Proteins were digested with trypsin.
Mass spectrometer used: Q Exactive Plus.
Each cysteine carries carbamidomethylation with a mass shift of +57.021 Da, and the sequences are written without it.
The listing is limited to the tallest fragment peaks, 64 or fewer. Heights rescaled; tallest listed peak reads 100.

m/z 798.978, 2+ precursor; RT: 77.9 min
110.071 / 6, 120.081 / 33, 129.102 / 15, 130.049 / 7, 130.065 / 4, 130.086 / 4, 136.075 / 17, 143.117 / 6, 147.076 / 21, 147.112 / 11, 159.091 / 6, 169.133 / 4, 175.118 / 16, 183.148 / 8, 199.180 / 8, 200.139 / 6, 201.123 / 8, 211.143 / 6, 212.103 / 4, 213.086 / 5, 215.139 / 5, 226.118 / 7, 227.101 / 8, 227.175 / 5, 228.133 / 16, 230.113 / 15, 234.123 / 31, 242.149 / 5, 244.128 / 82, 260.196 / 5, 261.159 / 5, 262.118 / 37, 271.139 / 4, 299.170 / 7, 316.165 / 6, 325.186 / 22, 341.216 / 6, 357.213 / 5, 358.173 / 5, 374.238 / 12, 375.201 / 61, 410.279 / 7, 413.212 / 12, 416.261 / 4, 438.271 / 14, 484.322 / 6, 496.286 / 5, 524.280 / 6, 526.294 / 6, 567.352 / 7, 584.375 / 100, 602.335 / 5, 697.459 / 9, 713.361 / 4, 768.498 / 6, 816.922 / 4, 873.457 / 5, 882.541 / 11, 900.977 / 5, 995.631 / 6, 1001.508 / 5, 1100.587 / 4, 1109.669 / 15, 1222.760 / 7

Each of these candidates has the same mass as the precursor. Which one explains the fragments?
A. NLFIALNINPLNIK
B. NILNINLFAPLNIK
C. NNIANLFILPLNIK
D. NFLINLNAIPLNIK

D, sequence NFLINLNAIPLNIK. Matching the b and y ions to the spectrum gives 8 for A, 6 for B, 6 for C and 13 for D.

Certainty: 0.99
Matched peaks:
584.375  y5
375.201  b3
262.118  b2
120.081  imm F
234.123  a2
325.186  internal PLN
228.133  internal IN
1109.669  y10
129.102  y1-H2O
438.271  internal IPLN
374.238  y3
413.212  internal NLNA
147.112  y1
882.541  y8
697.459  y6
183.148  internal IP-CO
199.180  internal LI-CO
299.170  internal LNA
1222.760  y11
567.352  y5-NH3
768.498  y7
995.631  y9
211.143  internal IP
341.216  internal LIN
200.139  internal IN-CO
602.335  b5
227.175  internal LI
358.173  b3-NH3
261.159  internal FL
357.213  y3-NH3
260.196  y2
130.086  y1-NH3